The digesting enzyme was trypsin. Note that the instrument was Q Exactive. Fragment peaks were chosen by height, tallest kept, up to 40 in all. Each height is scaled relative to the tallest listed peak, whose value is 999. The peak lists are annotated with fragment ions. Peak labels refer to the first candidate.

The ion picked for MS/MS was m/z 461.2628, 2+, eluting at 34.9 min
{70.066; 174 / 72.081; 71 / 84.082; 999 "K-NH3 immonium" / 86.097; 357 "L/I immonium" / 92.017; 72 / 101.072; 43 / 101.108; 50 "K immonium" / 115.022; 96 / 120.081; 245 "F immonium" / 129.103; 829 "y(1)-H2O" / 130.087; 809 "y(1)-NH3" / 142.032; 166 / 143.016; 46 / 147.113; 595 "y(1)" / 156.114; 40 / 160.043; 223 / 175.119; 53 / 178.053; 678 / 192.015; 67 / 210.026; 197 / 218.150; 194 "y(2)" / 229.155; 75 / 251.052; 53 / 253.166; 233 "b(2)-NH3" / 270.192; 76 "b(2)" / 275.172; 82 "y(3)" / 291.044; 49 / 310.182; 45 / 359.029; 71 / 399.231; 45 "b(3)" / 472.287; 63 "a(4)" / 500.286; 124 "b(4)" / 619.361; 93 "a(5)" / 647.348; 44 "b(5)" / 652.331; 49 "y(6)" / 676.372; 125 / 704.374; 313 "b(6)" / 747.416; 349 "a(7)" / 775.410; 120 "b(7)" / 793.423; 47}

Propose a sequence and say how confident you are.
LRETFGAK 99%

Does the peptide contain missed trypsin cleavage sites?
The sequence shows 1: after R2.

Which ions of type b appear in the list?
b2, b3, b4, b5, b6 and b7.

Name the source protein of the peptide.
Translation initiation factor IF-2 (infB, I7FJV9), residues 47 to 54.

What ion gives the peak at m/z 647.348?
The signal at m/z 647.348 is annotated b(5): the first 5 residues (LRETF), charge 1+.